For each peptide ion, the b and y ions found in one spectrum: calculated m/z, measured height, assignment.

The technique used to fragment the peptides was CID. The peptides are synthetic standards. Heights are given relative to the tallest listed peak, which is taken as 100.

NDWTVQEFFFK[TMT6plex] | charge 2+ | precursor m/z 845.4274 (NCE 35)
[376.28, 67] <y(1)>
[416.16, 20] <b(3)>
[473.77, 6] <y(5)++>
[517.20, 13] <b(4)>
[523.34, 67] <y(2)>
[587.33, 8] <y(7)++>
[616.27, 15] <b(5)>
[637.85, 3] <y(8)++>
[670.41, 71] <y(3)>
[730.89, 46] <y(9)++>
[744.33, 15] <b(6)>
[788.41, 14] <y(10)++>
[817.48, 100] <y(4)>
[873.37, 17] <b(7)>
[946.52, 43] <y(5)>
[1020.44, 17] <b(8)>
[1074.58, 87] <y(6)>
[1167.51, 18] <b(9)>
[1173.65, 23] <y(7)>
[1274.70, 23] <y(8)>
[1314.58, 23] <b(10)>
[1460.78, 3] <y(9)>

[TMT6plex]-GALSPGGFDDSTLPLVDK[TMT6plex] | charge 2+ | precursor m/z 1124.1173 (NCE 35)
[358.23, 12] <b(2)>
[376.28, 39] <y(1)>
[471.31, 26] <b(3)>
[491.30, 18] <y(2)>
[558.34, 60] <b(4)>
[590.37, 10] <y(3)>
[655.40, 2] <b(5)>
[703.46, 4] <y(4)>
[712.42, 7] <b(6)>
[739.90, 2] <y(11)++>
[768.41, 1] <y(12)++>
[769.44, 9] <b(7)>
[800.51, 100] <y(5)>
[845.45, 7] <y(14)++>
[888.96, 7] <y(15)++>
[913.59, 13] <y(6)>
[916.51, 9] <b(8)>
[1014.64, 8] <y(7)>
[1031.54, 56] <b(9)>
[1101.67, 74] <y(8)>
[1146.56, 69] <b(10)>
[1216.70, 44] <y(9)>
[1233.59, 5] <b(11)>
[1331.73, 10] <y(10)>
[1334.64, 15] <b(12)>
[1447.73, 46] <b(13)>
[1478.79, 3] <y(11)>
[1535.82, 6] <y(12)>
[1544.78, 1] <b(14)>
[1592.84, 9] <y(13)>
[1657.86, 6] <b(15)>
[1689.89, 49] <y(14)>
[1756.93, 11] <b(16)>
[1776.92, 10] <y(15)>
[1871.96, 33] <b(17)>
[1890.01, 5] <y(16)>
[1961.04, 1] <y(17)>

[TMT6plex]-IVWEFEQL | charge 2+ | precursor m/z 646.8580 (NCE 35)
[260.16, 18] <y(2)>
[343.25, 5] <b(1)>
[389.20, 9] <y(3)>
[442.32, 25] <b(2)>
[536.27, 16] <y(4)>
[628.40, 31] <b(3)>
[665.31, 7] <y(5)>
[757.44, 100] <b(4)>
[851.39, 11] <y(6)>
[904.51, 96] <b(5)>
[950.46, 4] <y(7)>
[1033.56, 65] <b(6)>
[1161.61, 7] <b(7)>

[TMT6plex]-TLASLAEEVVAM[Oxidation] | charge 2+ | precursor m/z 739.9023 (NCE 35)
[237.09, 24] <y(2)>
[336.16, 20] <y(3)>
[435.23, 8] <y(4)>
[444.30, 2] <b(2)>
[515.34, 8] <b(3)>
[564.27, 14] <y(5)>
[602.37, 2] <b(4)>
[693.31, 12] <y(6)>
[715.46, 16] <b(5)>
[764.35, 6] <y(7)>
[786.49, 14] <b(6)>
[877.43, 2] <y(8)>
[915.53, 16] <b(7)>
[964.47, 2] <y(9)>
[1035.50, 4] <y(10)>
[1044.58, 24] <b(8)>
[1143.65, 63] <b(9)>
[1242.71, 100] <b(10)>
[1313.75, 24] <b(11)>

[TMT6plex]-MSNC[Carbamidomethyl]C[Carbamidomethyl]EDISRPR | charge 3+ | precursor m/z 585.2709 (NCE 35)
[272.17, 27] <y(2)>
[314.70, 100] <y(5)++>
[361.21, 20] <b(1)>
[372.21, 27] <y(6)++>
[448.24, 7] <b(2)>
[515.30, 13] <y(4)>
[516.75, 7] <y(8)++>
[562.29, 33] <b(3)>
[628.39, 13] <y(5)>
[653.78, 7] <y(10)++>
[697.30, 13] <y(11)++>
[722.32, 27] <b(4)>
[741.82, 47] <b(10)++>
[743.42, 7] <y(6)>
[790.35, 27] <b(11)++>
[882.35, 7] <b(5)>
[1011.39, 13] <b(6)>
[1126.42, 40] <b(7)>

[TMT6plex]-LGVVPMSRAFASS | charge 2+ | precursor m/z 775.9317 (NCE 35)
[343.25, 19] <b(1)>
[400.28, 28] <b(2)>
[499.34, 69] <b(3)>
[526.76, 7] <y(10)++>
[535.32, 18] <b(8)++>
[570.84, 18] <b(9)++>
[598.41, 75] <b(4)>
[638.33, 2] <y(6)>
[644.38, 21] <b(10)++>
[679.89, 28] <b(11)++>
[695.47, 9] <b(5)>
[723.41, 40] <b(12)++>
[725.36, 5] <y(7)>
[826.51, 8] <b(6)>
[856.40, 3] <y(8)>
[913.54, 4] <b(7)>
[953.45, 100] <y(9)>
[1052.52, 50] <y(10)>
[1151.59, 9] <y(11)>
[1208.61, 48] <y(12)>
[1287.74, 1] <b(10)>
[1358.78, 2] <b(11)>

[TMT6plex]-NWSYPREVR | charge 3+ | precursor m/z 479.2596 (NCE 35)
[175.12, 7] <y(1)>
[274.19, 46] <y(2)>
[328.70, 3] <y(5)++>
[344.21, 3] <b(1)>
[403.23, 3] <y(3)>
[410.23, 1] <y(6)++>
[453.74, 3] <y(7)++>
[517.27, 14] <b(6)++>
[530.29, 5] <b(2)>
[546.78, 4] <y(8)++>
[559.33, 3] <y(4)>
[581.80, 100] <b(7)++>
[617.32, 22] <b(3)>
[631.33, 18] <b(8)++>
[656.38, 1] <y(5)>
[780.39, 5] <b(4)>